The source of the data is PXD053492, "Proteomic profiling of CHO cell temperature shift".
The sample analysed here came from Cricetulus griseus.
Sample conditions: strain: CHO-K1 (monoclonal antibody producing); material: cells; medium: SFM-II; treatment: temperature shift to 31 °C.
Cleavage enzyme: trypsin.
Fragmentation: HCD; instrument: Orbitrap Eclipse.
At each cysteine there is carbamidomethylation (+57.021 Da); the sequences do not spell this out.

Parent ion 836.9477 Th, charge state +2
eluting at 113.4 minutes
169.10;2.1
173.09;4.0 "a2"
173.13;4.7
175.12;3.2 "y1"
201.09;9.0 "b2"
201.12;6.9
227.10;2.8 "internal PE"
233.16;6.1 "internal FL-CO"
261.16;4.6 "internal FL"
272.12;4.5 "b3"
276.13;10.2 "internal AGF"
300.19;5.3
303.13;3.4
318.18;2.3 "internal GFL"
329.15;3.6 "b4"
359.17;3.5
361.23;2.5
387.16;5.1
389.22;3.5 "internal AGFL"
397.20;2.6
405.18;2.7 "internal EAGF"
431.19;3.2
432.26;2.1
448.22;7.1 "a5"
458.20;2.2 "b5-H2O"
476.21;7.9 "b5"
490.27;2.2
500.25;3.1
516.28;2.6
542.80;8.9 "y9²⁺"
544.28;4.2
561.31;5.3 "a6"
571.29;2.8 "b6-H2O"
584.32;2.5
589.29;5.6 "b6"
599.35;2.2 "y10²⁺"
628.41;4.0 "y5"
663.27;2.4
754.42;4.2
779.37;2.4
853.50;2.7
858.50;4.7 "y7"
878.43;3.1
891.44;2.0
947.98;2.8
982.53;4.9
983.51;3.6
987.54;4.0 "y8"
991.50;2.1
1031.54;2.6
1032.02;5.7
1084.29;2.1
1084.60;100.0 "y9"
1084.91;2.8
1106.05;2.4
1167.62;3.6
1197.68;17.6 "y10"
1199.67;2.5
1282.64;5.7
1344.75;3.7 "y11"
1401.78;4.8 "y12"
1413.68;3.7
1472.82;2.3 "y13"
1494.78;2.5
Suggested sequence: AEAGFLPETELLNLR
P(correct): 0.99
PTMs: none | Calculated mass: 1671.8832 Da | Mass error: -1.4 ppm | Share of listed intensity explained: 67% | Protein's organism: Cricetulus griseus | Measured neutral mass: 1671.881 Da | Termini: one end was not made by the enzyme | Stretches of unproven order: A1-E2, T9-E10, L11-L14